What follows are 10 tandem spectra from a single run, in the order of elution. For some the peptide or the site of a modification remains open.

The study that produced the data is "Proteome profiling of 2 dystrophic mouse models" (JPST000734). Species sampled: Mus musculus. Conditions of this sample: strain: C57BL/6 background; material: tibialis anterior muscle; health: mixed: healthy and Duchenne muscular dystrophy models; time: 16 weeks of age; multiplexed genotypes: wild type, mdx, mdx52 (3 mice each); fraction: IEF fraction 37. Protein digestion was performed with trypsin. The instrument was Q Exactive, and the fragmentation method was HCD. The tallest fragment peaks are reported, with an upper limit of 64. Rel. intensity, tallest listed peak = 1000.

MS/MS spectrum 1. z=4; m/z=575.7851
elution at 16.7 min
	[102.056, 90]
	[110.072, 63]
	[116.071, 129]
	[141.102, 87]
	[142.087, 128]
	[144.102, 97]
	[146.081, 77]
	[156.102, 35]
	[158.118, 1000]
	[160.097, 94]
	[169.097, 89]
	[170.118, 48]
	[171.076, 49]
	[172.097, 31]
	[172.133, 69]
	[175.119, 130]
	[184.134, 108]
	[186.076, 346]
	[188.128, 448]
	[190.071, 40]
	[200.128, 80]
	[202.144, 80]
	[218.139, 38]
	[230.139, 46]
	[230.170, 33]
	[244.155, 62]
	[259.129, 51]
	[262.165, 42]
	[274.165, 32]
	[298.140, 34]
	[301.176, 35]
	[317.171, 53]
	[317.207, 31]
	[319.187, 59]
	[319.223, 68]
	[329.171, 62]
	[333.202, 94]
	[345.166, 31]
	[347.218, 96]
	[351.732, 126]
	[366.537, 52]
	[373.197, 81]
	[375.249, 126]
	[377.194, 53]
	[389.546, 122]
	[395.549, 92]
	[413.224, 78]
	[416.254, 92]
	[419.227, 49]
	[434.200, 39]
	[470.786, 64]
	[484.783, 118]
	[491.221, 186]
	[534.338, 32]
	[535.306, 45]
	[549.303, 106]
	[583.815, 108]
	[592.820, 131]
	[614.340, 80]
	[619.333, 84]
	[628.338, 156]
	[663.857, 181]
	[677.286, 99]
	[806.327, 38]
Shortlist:
  [TMT6plex]-K[TMT6plex]DEHESAAPAEGEGGSDR (firm, 99%)
Theoretical neutral mass: 2299.1082 Da | Species: Mus musculus
Peak annotations: {"y5": 491.221, "b8++": 663.857, "b7++": 628.338, "b6++": 592.820, "y1": 175.119, "b2++": 351.732, "b4++": 484.783, "b6-H2O++": 583.815, "b5++": 549.303, "y7": 677.286, "b6+++": 395.549, "b3++": 416.254, "imm E": 102.056, "b7-H2O++": 619.333, "imm H": 110.072, "b5+++": 366.537, "b7+++": 419.227, "y4": 434.200, "y8": 806.327, "int(PAE)": 298.140, "whole tag": 230.170}

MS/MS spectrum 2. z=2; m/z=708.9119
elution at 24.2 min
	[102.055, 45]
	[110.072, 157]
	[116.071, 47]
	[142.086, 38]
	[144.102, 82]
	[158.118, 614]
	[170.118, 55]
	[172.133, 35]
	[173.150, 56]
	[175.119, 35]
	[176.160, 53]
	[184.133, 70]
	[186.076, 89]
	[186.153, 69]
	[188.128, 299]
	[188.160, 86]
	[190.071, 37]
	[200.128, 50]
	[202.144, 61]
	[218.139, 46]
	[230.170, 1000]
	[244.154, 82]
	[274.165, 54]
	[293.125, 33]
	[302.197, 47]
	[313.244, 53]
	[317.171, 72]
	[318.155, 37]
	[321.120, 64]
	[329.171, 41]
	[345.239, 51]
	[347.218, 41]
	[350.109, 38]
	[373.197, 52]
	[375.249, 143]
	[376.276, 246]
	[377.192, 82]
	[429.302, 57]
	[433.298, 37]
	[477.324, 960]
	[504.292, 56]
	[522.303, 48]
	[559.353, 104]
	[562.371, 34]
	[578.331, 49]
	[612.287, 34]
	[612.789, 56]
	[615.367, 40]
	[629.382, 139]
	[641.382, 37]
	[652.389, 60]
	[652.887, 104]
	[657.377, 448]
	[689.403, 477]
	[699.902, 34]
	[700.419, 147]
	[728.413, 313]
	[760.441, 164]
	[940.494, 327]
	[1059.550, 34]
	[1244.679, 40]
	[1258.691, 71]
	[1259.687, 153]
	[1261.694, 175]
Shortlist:
  [Acetyl]-AGEK[TMT6plex]APDTK[TMT6plex] (firm, 98%)
Theoretical neutral mass: 1415.8026 Da | Species: Mus musculus
Peak annotations: {"whole tag": 230.170, "y2": 477.324, "y4": 689.403, "b4": 657.377, "b7": 940.494, "b5": 728.413, "y1": 376.276, "y5": 760.441, "a5": 700.419, "a4": 629.382, "y6++": 559.353, "y8++": 652.389, "imm E": 102.055, "y7-NH3++": 615.367, "int(K[TMT6plex]APD)": 641.382, "p-H2O++": 699.902}

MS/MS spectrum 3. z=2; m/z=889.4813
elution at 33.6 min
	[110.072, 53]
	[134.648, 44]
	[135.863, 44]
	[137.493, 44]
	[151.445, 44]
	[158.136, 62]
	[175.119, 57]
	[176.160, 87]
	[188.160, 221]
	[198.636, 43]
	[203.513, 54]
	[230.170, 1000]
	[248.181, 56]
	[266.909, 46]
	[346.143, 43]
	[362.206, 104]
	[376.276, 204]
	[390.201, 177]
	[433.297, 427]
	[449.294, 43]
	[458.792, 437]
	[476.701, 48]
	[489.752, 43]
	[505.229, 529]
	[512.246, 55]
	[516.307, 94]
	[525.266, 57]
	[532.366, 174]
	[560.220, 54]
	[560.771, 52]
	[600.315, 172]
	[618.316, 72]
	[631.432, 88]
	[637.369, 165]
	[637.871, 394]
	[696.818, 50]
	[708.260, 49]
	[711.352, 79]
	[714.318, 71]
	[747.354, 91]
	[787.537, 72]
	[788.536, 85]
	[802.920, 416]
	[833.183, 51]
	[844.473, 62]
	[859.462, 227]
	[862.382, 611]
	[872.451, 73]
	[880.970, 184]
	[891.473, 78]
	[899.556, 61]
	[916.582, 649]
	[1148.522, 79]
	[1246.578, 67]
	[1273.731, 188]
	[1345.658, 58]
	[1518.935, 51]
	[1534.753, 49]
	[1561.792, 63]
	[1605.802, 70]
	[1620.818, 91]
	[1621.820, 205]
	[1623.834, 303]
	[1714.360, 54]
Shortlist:
  [TMT6plex]-C[Carbamidomethyl]DLEDERVVGK[TMT6plex] (firm, 99%)
Theoretical neutral mass: 1776.9446 Da
Peak annotations: {"whole tag": 230.170, "y6": 916.582, "b5": 862.382, "b2": 505.229, "y6++": 458.792, "y2": 433.297, "y1": 376.276, "y9": 1273.731, "p-NH3++": 880.970, "b1": 390.201, "y3": 532.366, "y9++": 637.369, "a1": 362.206, "y7++": 516.307, "b4": 747.354, "y4": 631.432, "y5": 787.537, "b3": 618.316, "y6-NH3": 899.556, "b9": 1345.658}

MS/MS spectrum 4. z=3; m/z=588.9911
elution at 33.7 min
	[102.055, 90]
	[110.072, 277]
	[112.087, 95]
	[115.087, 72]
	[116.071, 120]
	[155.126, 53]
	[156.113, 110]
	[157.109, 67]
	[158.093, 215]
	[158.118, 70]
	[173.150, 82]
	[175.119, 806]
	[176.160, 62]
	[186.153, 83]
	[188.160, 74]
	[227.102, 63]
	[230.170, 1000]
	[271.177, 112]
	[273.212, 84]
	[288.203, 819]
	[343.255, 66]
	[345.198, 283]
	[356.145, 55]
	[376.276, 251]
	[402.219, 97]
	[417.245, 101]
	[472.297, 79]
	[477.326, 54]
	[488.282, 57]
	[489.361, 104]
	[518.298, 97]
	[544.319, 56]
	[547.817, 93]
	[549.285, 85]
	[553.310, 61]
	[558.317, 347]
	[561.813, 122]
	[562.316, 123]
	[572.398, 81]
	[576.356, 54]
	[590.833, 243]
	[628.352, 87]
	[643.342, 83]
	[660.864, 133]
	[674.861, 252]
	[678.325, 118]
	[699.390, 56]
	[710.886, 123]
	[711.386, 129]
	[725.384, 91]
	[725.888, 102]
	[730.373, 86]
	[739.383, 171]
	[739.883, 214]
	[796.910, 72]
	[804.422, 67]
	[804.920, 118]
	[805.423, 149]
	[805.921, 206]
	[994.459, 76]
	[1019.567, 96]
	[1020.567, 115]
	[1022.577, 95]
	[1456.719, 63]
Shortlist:
  [TMT6plex]-DGFEK[TMT6plex]SPEELR (firm, 99%)
Theoretical neutral mass: 1763.9460 Da | Species: Mus musculus
Peak annotations: {"whole tag": 230.170, "y2": 288.203, "y1": 175.119, "b1": 345.198, "b8++": 674.861, "y1-NH3": 158.093, "b9++ M+1": 739.883, "b9++": 739.383, "y10++ M+1": 711.386, "b6++ M+1": 562.316, "y10++": 710.886, "b6++": 561.813, "b4": 678.325, "y2-NH3": 271.177, "y3": 417.245, "b2": 402.219, "b5++": 518.298, "imm R-NH3": 112.087, "imm E": 102.055, "y6": 730.373, "b3": 549.285, "y5": 643.342, "y1-H2O": 157.109, "y7++": 544.319, "int(PEE)": 356.145}

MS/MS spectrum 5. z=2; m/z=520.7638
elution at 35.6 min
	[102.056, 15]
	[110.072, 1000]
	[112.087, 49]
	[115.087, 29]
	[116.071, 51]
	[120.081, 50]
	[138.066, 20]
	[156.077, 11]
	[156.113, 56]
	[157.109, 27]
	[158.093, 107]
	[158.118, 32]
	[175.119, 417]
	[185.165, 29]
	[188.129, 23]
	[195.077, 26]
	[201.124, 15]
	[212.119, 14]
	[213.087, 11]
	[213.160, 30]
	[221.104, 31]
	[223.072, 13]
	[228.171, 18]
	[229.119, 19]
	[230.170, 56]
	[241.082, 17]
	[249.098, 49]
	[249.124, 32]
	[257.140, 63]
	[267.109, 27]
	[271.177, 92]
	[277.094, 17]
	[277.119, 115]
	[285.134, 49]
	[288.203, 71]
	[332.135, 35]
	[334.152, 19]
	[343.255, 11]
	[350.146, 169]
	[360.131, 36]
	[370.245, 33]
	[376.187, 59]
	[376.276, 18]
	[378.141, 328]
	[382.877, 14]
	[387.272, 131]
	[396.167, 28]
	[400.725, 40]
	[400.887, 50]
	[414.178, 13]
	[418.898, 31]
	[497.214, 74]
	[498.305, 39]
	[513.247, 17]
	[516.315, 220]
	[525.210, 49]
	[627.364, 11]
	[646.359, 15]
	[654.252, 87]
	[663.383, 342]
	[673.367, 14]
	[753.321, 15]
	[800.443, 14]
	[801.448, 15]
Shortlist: not identified

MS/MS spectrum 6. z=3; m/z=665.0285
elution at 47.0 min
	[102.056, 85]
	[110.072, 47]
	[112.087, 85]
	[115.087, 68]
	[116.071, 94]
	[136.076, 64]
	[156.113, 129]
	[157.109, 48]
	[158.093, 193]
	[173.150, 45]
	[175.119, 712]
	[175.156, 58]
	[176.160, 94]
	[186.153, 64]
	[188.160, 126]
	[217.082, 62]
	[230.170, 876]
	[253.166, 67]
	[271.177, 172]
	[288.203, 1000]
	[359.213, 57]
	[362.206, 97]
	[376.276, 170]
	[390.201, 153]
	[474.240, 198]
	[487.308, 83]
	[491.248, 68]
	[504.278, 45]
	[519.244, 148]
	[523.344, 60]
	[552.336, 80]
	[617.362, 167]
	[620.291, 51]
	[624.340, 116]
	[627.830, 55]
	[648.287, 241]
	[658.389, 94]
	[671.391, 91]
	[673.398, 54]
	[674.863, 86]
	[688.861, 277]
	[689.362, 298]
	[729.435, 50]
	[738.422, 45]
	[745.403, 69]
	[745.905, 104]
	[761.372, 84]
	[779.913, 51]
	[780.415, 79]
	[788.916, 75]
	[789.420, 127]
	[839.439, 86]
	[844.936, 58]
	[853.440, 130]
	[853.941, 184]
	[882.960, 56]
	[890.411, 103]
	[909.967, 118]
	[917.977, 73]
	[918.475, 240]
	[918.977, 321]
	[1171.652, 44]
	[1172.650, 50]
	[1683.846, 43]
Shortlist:
  [TMT6plex]-C[Carbamidomethyl]EELEK[TMT6plex]EISELR (firm, 99%)
Theoretical neutral mass: 1992.0603 Da | Species: Mus musculus
Peak annotations: {"y2": 288.203, "whole tag": 230.170, "y1": 175.119, "b7++ M+1": 689.362, "b7++": 688.861, "b3": 648.287, "y1-NH3": 158.093, "b10++ M+1": 853.941, "y2-NH3": 271.177, "y5": 617.362, "b1": 390.201, "b2": 519.244, "b10++": 853.440, "b9++ M+1": 789.420, "b6++": 624.340, "b8++ M+1": 745.905, "b5": 890.411, "a1": 362.206, "imm E": 102.056, "imm R-NH3": 112.087, "b4": 761.372, "int(EK[TMT6plex])": 487.308, "y7++": 552.336, "b9-H2O++ M+1": 780.415, "b9++": 788.916, "b8++": 745.403, "a2": 491.248, "int(SE)": 217.082, "y9++": 673.398, "b9-H2O++": 779.913, "a3": 620.291, "int(ELEK[TMT6plex])": 729.435, "y1-H2O": 157.109, "y4": 504.278}

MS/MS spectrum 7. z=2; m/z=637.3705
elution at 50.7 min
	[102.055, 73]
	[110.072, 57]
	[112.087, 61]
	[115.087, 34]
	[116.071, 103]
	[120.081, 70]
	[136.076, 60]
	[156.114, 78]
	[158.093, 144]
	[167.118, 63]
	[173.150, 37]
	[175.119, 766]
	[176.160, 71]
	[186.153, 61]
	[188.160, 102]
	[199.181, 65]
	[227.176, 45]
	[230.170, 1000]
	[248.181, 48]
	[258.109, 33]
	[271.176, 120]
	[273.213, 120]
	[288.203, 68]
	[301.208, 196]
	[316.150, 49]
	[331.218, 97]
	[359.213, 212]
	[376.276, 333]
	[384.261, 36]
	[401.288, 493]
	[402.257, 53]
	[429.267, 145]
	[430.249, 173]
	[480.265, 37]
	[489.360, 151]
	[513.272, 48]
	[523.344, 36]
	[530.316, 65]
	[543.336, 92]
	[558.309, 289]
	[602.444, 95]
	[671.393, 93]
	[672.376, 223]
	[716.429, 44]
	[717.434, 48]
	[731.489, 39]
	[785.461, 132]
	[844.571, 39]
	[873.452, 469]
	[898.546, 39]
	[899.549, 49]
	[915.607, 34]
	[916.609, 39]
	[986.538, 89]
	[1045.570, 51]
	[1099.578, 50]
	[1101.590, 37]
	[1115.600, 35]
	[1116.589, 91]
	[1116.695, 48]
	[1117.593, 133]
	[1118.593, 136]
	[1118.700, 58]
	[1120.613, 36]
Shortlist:
  [TMT6plex]-AQELSDLLR (firm, 99%)
Theoretical neutral mass: 1272.7241 Da | Species: Mus musculus
Peak annotations: {"whole tag": 230.170, "y1": 175.119, "y3": 401.288, "b6": 873.452, "b3": 558.309, "b1": 301.208, "b2": 429.267, "y1-NH3": 158.093, "y2-NH3": 271.176, "a1": 273.213, "b4": 671.393, "b7": 986.538, "imm E": 102.055, "y2": 288.203, "a3": 530.316, "imm R-NH3": 112.087, "int(LSD)": 316.150, "y6": 716.429, "y3-NH3": 384.261}

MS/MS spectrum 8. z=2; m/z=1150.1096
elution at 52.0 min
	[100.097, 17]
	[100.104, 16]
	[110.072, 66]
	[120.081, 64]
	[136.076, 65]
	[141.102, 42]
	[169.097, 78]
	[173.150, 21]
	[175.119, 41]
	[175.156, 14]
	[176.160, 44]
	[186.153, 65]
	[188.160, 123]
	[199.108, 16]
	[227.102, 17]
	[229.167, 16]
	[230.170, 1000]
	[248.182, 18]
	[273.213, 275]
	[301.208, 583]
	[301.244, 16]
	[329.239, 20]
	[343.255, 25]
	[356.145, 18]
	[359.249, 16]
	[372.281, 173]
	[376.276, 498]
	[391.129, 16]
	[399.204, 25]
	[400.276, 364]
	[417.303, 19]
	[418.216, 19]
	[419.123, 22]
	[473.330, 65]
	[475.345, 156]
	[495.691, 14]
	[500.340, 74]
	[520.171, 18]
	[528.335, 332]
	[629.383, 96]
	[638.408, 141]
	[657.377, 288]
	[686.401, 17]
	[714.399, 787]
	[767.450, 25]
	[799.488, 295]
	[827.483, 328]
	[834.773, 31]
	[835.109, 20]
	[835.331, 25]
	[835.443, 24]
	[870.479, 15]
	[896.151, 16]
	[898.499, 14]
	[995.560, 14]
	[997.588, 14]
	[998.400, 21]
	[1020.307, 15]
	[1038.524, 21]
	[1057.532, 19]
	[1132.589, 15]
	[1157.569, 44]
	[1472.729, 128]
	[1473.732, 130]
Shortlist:
  [TMT6plex]-AVQEGIPAFTC[Carbamidomethyl]EEYVK[TMT6plex] (firm, 99%)
Theoretical neutral mass: 2298.1972 Da | Species: Mus musculus
Peak annotations: {"whole tag": 230.170, "b5": 714.399, "b1": 301.208, "y1": 376.276, "b2": 400.276, "b3": 528.335, "b6": 827.483, "a6": 799.488, "b4": 657.377, "a1": 273.213, "a2": 372.281, "y2": 475.345, "y3": 638.408, "y10 M+1": 1473.732, "y10": 1472.729, "a4": 629.383, "int(PA)": 169.097, "a3": 500.340, "imm Y": 136.076, "imm F": 120.081, "y7": 1157.569, "int(PA-CO)": 141.102, "y4": 767.450, "int(C[Carbamidomethyl]EE)": 419.123, "int(TC[Carbamidomethyl]EE)": 520.171, "a5": 686.401, "int(TC[Carbamidomethyl]E)": 391.129, "y1-NH3": 359.249}

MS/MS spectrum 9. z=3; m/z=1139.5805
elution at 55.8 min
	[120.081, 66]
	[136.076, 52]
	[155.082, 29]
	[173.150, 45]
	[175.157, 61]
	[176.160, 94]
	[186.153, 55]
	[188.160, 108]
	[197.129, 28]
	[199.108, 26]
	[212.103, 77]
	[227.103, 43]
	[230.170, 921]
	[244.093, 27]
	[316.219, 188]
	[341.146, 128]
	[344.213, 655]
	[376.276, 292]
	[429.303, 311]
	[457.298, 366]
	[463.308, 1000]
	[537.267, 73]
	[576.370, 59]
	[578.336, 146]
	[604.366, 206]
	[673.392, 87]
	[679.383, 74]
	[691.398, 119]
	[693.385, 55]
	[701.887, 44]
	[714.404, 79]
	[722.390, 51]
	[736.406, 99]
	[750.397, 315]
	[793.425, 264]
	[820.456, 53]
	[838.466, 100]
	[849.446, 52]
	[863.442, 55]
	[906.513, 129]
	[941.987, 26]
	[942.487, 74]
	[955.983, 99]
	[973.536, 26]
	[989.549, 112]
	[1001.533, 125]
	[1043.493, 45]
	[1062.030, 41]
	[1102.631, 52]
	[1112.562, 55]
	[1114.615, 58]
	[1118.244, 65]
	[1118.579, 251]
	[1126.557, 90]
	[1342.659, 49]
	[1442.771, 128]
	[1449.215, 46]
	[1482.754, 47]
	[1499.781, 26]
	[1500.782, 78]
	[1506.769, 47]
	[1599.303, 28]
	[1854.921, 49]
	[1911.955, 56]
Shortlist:
  [TMT6plex]-NIFSFYLNRDPEGQPGGELM[Oxidation]LGGTDSK[TMT6plex] (firm, 99%)
Theoretical neutral mass: 3415.7124 Da
Peak annotations: {"y2": 463.308, "whole tag": 230.170, "b1": 344.213, "b2": 457.298, "b10++": 750.397, "a2": 429.303, "y1": 376.276, "y6": 793.425, "p-CH4SO+++ M+1": 1118.579, "b3": 604.366, "a1": 316.219, "y3": 578.336, "y7": 906.513, "int(PGGE)": 341.146, "y13-CH4SO": 1442.771, "b6": 1001.533, "b4": 691.398, "y8-CH4SO": 989.549, "b5": 838.466, "y5": 736.406, "b14++": 955.983, "b4-H2O": 673.392, "int(PGG)": 212.103, "y4": 679.383, "imm F": 120.081, "p-CH4SO+++": 1118.244, "a3": 576.370, "b7": 1114.615, "b12++": 863.442, "b5-H2O": 820.456, "y9-CH4SO": 1102.631, "imm Y": 136.076, "y13": 1506.769, "b10-NH3": 1482.754, "int(PE)": 227.103, "int(PG)": 155.082, "int(GGE)": 244.093, "a6": 973.536, "int(PE-CO)": 199.108, "b10": 1499.781}

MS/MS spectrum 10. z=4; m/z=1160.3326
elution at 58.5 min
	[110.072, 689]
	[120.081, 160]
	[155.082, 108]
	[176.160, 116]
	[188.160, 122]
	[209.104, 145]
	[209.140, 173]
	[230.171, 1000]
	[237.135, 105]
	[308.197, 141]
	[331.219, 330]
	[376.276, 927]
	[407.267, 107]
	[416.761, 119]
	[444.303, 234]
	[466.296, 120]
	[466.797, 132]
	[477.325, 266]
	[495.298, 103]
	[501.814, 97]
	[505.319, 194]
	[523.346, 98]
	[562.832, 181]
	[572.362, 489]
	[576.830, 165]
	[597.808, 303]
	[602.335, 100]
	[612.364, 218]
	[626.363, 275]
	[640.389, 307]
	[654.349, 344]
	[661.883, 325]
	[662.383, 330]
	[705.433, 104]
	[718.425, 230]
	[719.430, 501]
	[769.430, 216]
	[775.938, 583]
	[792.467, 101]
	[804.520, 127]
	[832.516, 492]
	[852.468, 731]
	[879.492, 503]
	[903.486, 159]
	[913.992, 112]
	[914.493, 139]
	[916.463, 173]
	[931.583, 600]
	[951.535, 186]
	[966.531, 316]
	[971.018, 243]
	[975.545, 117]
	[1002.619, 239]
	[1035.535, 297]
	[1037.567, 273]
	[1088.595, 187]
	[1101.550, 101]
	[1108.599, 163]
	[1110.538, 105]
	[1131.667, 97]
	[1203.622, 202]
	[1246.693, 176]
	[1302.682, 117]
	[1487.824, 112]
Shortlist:
  [TMT6plex]-TLQFIVAEDGSC[Carbamidomethyl]GM[Oxidation]VYEHAAAEGPPIVALVDHVM[Oxidation]EYTK[TMT6plex] (good, 90%)
Theoretical neutral mass: 4637.2898 Da | Species: Mus musculus
Peak annotations: {"whole tag": 230.171, "y1": 376.276, "y5-CH4SO": 852.468, "imm H": 110.072, "b6": 931.583, "b4": 719.430, "b5": 832.516, "b3": 572.362, "b1": 331.219, "y3": 640.389, "y2": 477.325, "b7": 1002.619, "b2": 444.303, "y4": 769.430, "y8-CH4SO": 1203.622, "y7-CH4SO": 1088.595, "y6-CH4SO": 951.535, "b9": 1246.693, "y5": 916.463, "imm F": 120.081, "int(PPI)": 308.197, "a5": 804.520, "y22-H2O++": 1302.682, "int(PPIV)": 407.267, "b8": 1131.667}